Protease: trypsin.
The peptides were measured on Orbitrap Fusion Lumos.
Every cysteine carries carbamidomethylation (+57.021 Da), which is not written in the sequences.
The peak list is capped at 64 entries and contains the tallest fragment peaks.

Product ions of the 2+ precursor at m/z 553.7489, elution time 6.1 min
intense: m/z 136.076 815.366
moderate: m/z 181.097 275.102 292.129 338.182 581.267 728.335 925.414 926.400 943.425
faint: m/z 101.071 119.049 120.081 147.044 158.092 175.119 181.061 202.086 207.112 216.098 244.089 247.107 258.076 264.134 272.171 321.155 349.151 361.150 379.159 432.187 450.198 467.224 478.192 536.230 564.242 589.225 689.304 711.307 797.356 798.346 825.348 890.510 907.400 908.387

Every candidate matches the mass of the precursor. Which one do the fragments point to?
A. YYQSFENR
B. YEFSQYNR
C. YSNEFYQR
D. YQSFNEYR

D.

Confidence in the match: 0.99
Ions assigned: 815.366: y6, 136.076: immonium Y, 926.400: y7-NH3, 338.182: y2, 728.335: y5, 292.129: b2, 943.425: y7, 925.414: y7-H2O, 581.267: y4, 275.102: b2-NH3, 175.119: y1, 798.346: y6-NH3, 467.224: y3, 564.242: y4-NH3, 321.155: y2-NH3, 120.081: immonium F, 478.192: internal SFNE, 797.356: y6-H2O, 379.159: b3, 361.150: b3-H2O, 158.092: y1-NH3, 349.151: internal SFN, 264.134: a2, 216.098: internal QS, 711.307: y5-NH3, 450.198: y3-NH3, 101.071: immonium Q